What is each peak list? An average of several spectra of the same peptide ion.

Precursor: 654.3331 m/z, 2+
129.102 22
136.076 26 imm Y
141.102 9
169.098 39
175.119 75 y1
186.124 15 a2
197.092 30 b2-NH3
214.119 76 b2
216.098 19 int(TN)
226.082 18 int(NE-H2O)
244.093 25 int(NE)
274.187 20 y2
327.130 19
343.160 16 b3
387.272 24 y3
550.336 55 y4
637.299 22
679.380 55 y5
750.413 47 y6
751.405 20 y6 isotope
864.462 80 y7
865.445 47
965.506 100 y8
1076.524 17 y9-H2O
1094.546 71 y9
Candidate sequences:
* VNETNAEYLVR [99%]
Chemical formula: C56H90N16O20
Bonds covered: 9 of 10
Source protein: Uncharacterized protein YfdS (yfdS, P76515)
Taxon: Escherichia coli
Order not fixed by the main ion series: V1-N2

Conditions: The sample was obtained from Escherichia coli. The fragments were produced by HCD.